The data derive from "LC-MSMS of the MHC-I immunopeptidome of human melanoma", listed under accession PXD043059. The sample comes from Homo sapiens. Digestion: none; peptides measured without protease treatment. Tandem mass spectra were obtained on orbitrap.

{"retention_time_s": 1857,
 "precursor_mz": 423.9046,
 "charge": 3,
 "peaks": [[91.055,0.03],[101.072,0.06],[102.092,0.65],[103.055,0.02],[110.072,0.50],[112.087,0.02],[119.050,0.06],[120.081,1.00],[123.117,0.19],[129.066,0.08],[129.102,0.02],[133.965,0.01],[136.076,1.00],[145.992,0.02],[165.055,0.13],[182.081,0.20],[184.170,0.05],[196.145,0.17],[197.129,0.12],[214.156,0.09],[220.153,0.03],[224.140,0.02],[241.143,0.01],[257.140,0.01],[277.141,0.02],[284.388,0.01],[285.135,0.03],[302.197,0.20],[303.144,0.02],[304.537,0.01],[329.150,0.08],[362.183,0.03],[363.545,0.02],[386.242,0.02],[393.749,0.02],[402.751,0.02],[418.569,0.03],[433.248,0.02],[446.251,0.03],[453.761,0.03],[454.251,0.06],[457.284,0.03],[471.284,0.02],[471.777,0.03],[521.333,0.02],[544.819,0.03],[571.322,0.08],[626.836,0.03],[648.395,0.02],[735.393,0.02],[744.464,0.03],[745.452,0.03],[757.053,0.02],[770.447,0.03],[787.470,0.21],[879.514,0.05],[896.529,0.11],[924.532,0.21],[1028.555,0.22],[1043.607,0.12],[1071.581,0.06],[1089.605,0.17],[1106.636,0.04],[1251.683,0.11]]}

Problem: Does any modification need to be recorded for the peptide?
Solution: Modifications to report: none.

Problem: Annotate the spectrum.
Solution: 182.081 = y1, 329.150 = y2, 735.393 = y5, 446.251 = y6 2+, 1028.555 = y7, 571.322 = y8 2+, 648.395 = b5, 402.751 = b6 2+, 471.284 = b7 2+, 544.819 = b8 2+, 303.144 = y4-NH3 2+, 224.140 = b2-H2O, 362.183 = b3-NH3, 787.470 = b6-NH3, 393.749 = b6-H2O 2+, 924.532 = b7-NH3, 101.072 = a1, 214.156 = a2, 257.140 = internal HF-CO, 285.135 = internal HF, 110.072 = H immonium, 112.087 = R-NH3 immonium, 120.081 = F immonium, 136.076 = Y immonium

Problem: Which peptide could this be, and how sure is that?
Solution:
  QIHRIRHFY (prob. 99%)

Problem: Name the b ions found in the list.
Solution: b5, b6, b7 and b8.

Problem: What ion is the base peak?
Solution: For m/z 136.076, the assignment is Y immonium: the immonium ion of tyrosine.

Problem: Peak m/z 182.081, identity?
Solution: The ion at m/z 182.081 is y1, corresponding to the last residue (Y), charge 1+.